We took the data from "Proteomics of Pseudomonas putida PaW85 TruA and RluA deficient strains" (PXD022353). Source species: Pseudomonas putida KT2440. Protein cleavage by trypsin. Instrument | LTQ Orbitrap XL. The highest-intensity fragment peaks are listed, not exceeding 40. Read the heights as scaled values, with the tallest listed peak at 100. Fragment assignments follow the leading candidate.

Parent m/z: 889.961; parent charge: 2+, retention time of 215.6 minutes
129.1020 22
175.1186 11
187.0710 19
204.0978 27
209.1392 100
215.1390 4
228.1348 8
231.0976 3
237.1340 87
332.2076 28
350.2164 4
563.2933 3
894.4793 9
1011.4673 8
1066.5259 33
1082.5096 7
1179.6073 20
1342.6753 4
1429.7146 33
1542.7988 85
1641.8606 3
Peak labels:
175.1186 → y1+ +R
894.4793 → y7+
1066.5259 → y9+ +GD
1179.6073 → y10+ +L
1342.6753 → y11+ +Y
1429.7146 → y12+ +S
1542.7988 → y13+ +L
1641.8606 → y14+ +V
237.1340 → b2+ +HV
350.2164 → b3+ +L
332.2076 → b3-H2O+
209.1392 → a2+
Putative IDs:
  HVLSYLGDFLFSPQR	high
Modifications: none; Formula: C84H123N21O22; Monoisotopic mass: 1777.9152 Da; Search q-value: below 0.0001; Source protein: ATP-binding protein Uup (uup, Q88L06); Residues: 417-431; Organism: Pseudomonas putida; Order not shown by the fragments: G7-D8, F9-Q14